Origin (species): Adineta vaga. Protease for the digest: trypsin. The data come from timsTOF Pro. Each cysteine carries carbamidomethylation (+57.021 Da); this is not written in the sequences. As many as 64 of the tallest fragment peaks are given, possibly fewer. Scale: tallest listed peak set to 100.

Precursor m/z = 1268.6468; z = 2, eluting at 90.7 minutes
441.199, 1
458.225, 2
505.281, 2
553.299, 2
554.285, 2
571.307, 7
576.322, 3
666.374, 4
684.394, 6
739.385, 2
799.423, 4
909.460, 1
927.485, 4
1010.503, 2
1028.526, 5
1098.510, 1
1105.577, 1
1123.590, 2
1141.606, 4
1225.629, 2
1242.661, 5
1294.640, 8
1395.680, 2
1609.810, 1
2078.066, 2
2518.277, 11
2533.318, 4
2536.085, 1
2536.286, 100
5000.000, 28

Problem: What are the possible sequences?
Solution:
* QSEILIDQTITPVEETYAMLNK | firm

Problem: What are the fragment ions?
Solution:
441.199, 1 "b4-NH3"
458.225, 2 "b4"
505.281, 2 "y4"
553.299, 2 "b5-H2O"
554.285, 2 "b5-NH3"
571.307, 7 "b5"
576.322, 3 "y5"
666.374, 4 "b6-H2O"
684.394, 6 "b6"
739.385, 2 "y6"
799.423, 4 "b7"
909.460, 1 "b8-H2O"
927.485, 4 "b8"
1010.503, 2 "b9-H2O"
1028.526, 5 "b9"
1098.510, 1 "y9"
1105.577, 1 "?"
1123.590, 2 "b10-H2O"
1141.606, 4 "b10"
1225.629, 2 "b11-NH3"
1242.661, 5 "b11"
1294.640, 8 "y11"
1395.680, 2 "y12"
1609.810, 1 "y14"
2078.066, 2 "?"
2518.277, 11 "?"
2533.318, 4 "?"
2536.085, 1 "?"
2536.286, 100 "p"
5000.000, 28 "?"

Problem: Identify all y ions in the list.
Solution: y4, y5, y6, y9, y11, y12 and y14.